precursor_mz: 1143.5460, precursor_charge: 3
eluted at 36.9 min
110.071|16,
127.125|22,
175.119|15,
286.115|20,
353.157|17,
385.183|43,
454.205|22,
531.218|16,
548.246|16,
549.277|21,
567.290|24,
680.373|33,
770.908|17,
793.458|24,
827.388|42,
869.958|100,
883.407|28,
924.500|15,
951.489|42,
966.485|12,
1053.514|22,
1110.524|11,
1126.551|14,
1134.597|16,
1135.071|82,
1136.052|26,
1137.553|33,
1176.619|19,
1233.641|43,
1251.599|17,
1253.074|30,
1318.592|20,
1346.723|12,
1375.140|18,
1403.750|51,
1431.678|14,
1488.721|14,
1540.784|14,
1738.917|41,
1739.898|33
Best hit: SQHTLIIMPTWNDEKNGPDNPGGVPFYGMGR (prob. 90%)
Precursor mass error: +2.4 ppm | Species: Akkermansia muciniphila | Residues whose order the peaks leave open: S1-H3, P9-D19, P21-V24, P25-G30
Annotation:
110.071|16 (imm H),
127.125|22 (?),
175.119|15 (y1),
286.115|20 (?),
353.157|17 (b3),
385.183|43 (?),
454.205|22 (b4),
531.218|16 (?),
548.246|16 (?),
549.277|21 (b5-H2O),
567.290|24 (b5),
680.373|33 (b6),
770.908|17 (?),
793.458|24 (b7),
827.388|42 (y7),
869.958|100 (?),
883.407|28 (?),
924.500|15 (b8),
951.489|42 (?),
966.485|12 (?),
1053.514|22 (?),
1110.524|11 (?),
1126.551|14 (?),
1134.597|16 (?),
1135.071|82 (?),
1136.052|26 (?),
1137.553|33 (y11),
1176.619|19 (?),
1233.641|43 (?),
1251.599|17 (y12),
1253.074|30 (y23++),
1318.592|20 (y24++),
1346.723|12 (?),
1375.140|18 (y25++),
1403.750|51 (?),
1431.678|14 (y26++),
1488.721|14 (?),
1540.784|14 (?),
1738.917|41 (?),
1739.898|33 (?)
Likely also present: NGNVYPTHGLGPIAQYMNLAR, 2+, precursor 1143.57. Ions: 286.115 -> b3, 385.183 -> b4, 548.246 -> b5, 883.407 -> b8, 966.485 -> y8, 1053.514 -> b10, 1176.619 -> y10, 1233.641 -> y11, 1346.723 -> y12, 1403.750 -> y13, 1738.917 -> y16

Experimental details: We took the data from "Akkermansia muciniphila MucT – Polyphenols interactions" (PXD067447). Species sampled: Akkermansia muciniphila ATCC BAA-835. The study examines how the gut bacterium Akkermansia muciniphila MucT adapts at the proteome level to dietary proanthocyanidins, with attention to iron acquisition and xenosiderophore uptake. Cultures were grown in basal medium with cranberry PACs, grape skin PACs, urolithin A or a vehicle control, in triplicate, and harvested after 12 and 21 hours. Recorded for this sample: strain: MucT (ATCC BAA-835); material: cells; medium: basal medium; treatment: vehicle control; time: 12 h. The digestion used trypsin. Peptides were fragmented with HCD and the spectra were recorded on Orbitrap Exploris 480.